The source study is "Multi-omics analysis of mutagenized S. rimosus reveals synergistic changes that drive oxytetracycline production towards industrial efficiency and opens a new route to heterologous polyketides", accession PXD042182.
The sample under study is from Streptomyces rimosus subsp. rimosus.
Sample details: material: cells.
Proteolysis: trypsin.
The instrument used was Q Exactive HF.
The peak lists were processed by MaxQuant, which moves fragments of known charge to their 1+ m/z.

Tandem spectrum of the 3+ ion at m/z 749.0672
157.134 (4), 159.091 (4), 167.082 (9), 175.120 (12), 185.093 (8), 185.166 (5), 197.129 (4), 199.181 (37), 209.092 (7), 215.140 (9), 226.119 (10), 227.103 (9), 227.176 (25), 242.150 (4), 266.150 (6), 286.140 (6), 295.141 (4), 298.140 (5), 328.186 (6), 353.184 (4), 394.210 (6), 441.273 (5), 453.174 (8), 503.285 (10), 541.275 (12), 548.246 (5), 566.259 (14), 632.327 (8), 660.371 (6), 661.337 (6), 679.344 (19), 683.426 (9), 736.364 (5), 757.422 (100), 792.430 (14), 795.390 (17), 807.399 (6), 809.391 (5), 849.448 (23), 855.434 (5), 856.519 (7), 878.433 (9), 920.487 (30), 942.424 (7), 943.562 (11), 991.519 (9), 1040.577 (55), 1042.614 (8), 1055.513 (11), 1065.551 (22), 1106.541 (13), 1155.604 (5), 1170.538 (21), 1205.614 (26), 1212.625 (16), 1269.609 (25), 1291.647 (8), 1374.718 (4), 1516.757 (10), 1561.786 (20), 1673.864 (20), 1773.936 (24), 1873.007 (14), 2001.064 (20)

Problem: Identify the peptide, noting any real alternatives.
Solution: EHDAILLGAIGDPSVPSGVLER (0.99)

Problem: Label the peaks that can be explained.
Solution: y1 175.120; int LGA 242.150; int IGD 286.140; b4 453.174; b5-18 548.246; b5 566.259; y6 660.371; b6-18 661.337; b6 679.344; y7 757.422; b7 792.430; b8 849.448; b9 920.487; y10 1040.577; y11 1155.604; b12 1205.614; y12 1212.625